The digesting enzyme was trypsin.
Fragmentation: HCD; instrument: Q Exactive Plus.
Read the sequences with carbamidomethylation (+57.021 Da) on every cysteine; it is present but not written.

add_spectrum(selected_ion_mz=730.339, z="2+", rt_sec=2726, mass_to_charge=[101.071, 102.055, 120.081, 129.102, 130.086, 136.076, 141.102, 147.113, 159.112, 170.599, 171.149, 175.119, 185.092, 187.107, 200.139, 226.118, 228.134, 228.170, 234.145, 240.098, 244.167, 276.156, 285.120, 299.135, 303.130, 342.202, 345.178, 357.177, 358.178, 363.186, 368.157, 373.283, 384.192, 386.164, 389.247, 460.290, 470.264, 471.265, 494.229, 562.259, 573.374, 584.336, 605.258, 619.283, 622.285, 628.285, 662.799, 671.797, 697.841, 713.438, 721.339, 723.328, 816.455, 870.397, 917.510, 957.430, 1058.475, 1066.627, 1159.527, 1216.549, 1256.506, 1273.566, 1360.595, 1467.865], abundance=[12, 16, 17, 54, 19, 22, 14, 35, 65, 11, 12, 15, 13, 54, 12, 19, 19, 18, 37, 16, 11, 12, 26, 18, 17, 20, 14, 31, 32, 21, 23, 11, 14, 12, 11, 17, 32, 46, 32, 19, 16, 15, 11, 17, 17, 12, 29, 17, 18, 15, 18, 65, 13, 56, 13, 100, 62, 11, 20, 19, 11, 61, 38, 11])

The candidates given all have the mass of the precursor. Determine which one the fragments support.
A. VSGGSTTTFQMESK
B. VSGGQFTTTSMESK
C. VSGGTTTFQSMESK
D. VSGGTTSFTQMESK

Candidate D.

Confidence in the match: 99%
Fragment assignments: imm. Q = 101.071; imm. E = 102.055; imm. F = 120.081; y1-H2O = 129.102; y1-NH3 = 130.086; y1 = 147.113; a2 = 159.112; b2 = 187.107; b3-H2O = 226.118; y2 = 234.145; SGGT internal = 303.130; y3-H2O = 345.178; y3 = 363.186; b5-H2O = 384.192; y4 = 494.229; y5-NH3 = 605.258; y5 = 622.285; y12-H2O(2+) = 628.285; y13-H2O(2+) = 671.797; parent-H2O(2+) = 721.339; y6 = 723.328; y7 = 870.397; y8 = 957.430; y9 = 1058.475; y10 = 1159.527; y11 = 1216.549; y12 = 1273.566; y13 = 1360.595